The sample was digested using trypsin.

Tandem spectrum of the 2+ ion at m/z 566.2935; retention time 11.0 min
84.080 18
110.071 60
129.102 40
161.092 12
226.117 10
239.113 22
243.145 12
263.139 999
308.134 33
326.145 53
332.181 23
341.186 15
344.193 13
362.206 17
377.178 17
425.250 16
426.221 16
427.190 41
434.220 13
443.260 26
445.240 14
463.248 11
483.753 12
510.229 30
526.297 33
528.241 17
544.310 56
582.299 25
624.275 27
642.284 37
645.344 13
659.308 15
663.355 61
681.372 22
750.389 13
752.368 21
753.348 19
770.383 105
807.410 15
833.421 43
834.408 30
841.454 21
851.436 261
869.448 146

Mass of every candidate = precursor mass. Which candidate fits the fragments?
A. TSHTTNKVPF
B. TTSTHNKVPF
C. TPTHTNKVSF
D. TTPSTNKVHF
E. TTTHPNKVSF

A, that is, TSHTTNKVPF. b and y ions that find a matching peak: 9 for A, 7 for B, 1 for C, 1 for D and 1 for E.

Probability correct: 99%
Fragment annotation: 263.139 y2; 362.206 y3; 326.145 b3; 427.190 b4; 528.241 b5; 642.284 b6; 770.383 b7; 869.448 b8; 483.753 b9²⁺; 344.193 y6-H2O²⁺; 463.248 y8-H2O²⁺; 308.134 b3-H2O; 510.229 b5-H2O; 624.275 b6-H2O; 752.368 b7-H2O; 753.348 b7-NH3; 377.178 b7-NH3²⁺; 851.436 b8-H2O; 426.221 b8-H2O²⁺; 161.092 a2; 841.454 a8; 239.113 int HT; 243.145 int NK; 443.260 int TNKV; 445.240 int TTNK; 84.080 imm(K-NH3); 110.071 imm(H)